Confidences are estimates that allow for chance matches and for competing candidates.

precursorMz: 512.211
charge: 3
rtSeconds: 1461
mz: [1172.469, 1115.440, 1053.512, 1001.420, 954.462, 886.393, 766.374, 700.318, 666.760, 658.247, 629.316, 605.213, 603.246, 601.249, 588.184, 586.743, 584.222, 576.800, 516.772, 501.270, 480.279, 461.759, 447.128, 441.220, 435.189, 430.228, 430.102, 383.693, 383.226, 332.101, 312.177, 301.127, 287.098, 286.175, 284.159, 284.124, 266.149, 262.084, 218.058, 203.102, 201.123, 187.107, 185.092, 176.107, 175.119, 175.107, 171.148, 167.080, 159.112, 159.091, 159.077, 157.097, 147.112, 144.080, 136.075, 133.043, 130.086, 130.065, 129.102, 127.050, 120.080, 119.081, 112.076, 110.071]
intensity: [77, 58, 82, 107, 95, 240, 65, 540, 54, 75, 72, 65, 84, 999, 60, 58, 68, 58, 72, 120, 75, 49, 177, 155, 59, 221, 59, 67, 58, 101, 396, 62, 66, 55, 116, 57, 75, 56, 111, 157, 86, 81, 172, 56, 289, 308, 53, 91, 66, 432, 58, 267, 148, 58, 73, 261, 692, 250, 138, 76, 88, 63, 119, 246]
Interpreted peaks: 175.12 y_1, 312.18 y_2, 441.22 y_3, 601.25 y_4, 301.13 y_4^2, 700.32 y_5, 886.39 y_6, 1001.42 y_7, 586.74 y_9^2, 666.76 y_10^2, 203.10 b_2, 584.22 y_4-NH3, 435.19 y_6-NH3^2, 658.25 y_10-NH3^2, 185.09 b_2-H2O, 175.11 a_2, 218.06 internal C[Carbamidomethyl]G, 262.08 internal TC[Carbamidomethyl], 287.10 internal GND, 332.10 internal C[Carbamidomethyl]GN, 447.13 internal C[Carbamidomethyl]GND, 110.07 imm H, 133.04 imm C(cam), 159.09 imm W
Peptide matches: {"TTC[Carbamidomethyl]GNDWVC[Carbamidomethyl]EHR": "almost certain"}
Formula: C61H91N21O22S2 | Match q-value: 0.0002 | Measured neutral mass: 1533.611 Da

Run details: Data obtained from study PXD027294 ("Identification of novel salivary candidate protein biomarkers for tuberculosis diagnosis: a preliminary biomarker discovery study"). Derived from Homo sapiens. Sample conditions: material: saliva. The sample was digested using trypsin. Acquisition: HCD on Q Exactive.